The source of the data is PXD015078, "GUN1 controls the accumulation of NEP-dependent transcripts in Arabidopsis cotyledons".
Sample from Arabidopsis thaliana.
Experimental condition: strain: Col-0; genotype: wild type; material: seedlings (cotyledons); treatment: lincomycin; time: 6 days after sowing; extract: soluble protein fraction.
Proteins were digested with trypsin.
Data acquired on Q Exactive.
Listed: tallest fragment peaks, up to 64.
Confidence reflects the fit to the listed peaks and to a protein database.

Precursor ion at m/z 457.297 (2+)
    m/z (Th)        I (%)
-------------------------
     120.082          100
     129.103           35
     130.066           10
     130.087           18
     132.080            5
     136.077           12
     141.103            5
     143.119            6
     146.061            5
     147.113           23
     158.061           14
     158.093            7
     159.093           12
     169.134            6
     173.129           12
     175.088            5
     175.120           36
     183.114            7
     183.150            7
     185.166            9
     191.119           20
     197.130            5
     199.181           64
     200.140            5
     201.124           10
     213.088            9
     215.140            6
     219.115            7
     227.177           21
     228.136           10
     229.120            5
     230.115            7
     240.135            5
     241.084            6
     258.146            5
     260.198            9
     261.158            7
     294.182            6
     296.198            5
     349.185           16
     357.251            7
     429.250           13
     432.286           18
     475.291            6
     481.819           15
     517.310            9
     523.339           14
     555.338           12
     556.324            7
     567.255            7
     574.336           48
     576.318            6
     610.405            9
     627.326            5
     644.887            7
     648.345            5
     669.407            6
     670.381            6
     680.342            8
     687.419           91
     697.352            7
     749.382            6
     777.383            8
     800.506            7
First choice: LIIGTLQR - confident
Modified residues: none
Elemental formula: C41H76N12O11
Calculated monoisotopic mass: 912.5757 Da
Backbone bonds with an ion: 5 of 7
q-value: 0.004
Measured neutral mass: 912.579 Da
Peak annotations:
175.12: y1
517.31: y4
574.34: y5
687.42: y6
800.51: y7
227.18: b2
158.09: y1-NH3
556.32: y5-H2O
669.41: y6-H2O
199.18: a2